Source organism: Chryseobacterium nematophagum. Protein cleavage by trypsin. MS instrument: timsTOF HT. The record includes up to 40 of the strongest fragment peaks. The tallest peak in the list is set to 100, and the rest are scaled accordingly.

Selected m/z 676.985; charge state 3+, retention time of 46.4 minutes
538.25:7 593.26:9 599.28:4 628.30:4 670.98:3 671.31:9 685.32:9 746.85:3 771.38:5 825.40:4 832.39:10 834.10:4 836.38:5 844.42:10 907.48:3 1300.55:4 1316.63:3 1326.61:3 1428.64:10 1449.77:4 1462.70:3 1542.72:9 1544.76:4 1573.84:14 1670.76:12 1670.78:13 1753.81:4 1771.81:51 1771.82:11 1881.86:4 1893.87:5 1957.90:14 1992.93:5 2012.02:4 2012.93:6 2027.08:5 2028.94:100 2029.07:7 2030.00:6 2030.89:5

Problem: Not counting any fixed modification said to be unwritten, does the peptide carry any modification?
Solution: No, nothing to report.

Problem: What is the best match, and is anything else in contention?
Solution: AWTELKDTHDFFMMTR - 99%

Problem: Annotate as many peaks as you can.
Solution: [(2028.94, "p"), (1771.81, "y14"), (1957.90, "y15"), (1670.76, "y13"), (1428.64, "y11"), (832.39, "y6"), (844.42, "b7"), (593.26, "y9++"), (685.32, "y5"), (671.31, "p-NH3+++"), (538.25, "y4"), (599.28, "b10++"), (1753.81, "y14-H2O"), (1300.55, "y10"), (670.98, "p-H2O+++"), (1326.61, "b11-H2O")]

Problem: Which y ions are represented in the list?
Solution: y4, y5, y6, y9, y10, y11, y13, y14 and y15.

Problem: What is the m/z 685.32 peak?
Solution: m/z 685.32 represents y5, namely the last 5 residues (FMMTR), charge 1+.

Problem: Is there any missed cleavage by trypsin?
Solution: Uncut after K6; total 1.

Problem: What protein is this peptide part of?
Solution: Hemin-degrading factor (D1632_13115, A0A3M7L732), residues 190 to 205.